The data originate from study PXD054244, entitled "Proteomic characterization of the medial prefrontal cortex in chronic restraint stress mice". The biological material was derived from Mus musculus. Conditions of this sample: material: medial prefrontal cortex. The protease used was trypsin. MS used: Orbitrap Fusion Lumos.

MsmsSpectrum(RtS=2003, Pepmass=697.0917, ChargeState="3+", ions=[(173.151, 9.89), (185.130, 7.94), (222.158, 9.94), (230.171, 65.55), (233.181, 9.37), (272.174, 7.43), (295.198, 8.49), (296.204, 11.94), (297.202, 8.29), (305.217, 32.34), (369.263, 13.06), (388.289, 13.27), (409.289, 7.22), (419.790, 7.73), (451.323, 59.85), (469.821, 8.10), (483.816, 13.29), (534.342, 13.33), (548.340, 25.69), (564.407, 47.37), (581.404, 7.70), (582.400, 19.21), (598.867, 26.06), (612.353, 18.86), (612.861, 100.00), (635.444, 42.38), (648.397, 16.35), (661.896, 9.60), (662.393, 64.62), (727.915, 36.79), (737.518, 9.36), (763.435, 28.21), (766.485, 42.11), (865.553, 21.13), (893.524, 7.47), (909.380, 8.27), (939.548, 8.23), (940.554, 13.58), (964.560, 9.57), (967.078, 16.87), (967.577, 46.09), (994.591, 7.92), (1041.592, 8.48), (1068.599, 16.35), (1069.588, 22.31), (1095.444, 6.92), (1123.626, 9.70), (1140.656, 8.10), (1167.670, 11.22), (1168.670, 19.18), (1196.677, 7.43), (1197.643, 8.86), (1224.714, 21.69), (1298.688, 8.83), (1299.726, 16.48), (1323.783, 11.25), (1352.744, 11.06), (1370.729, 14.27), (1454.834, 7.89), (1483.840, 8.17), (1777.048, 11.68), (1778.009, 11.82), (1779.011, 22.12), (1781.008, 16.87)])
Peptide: [TMTpro]-K[TMTpro]TQEEVMALK[TMTpro]
Confidence in the match: near certain
Theoretical neutral mass: 2088.2434 Da; Mass error: +4.7 ppm; Intensity explained: 50%; Backbone bonds with an ion: 9 of 9; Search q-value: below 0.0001; Protein: ERC protein 2 (Erc2, Q6PH08); Position in protein: 882-891; Organism: Mus musculus; Precursor neutral mass: 2088.253 Da; Stretches of unproven order: none
Fragment annotation:
* 185.13 = internal-AL
* 305.22 = cleaved tag
* 369.26 = b1 2+
* 419.79 = b2 2+
* 451.32 = y1
* 483.82 = b3 2+
* 548.34 = b4 2+
* 564.41 = y2
* 612.86 = b5 2+
* 635.44 = y3
* 662.39 = b6 2+
* 727.92 = b7 2+
* 737.52 = b1
* 763.44 = b8 2+
* 766.49 = y4
* 865.55 = y5
* 994.59 = y6
* 1224.71 = b5
* 1323.78 = b6
* 1352.74 = y9
* 1454.83 = b7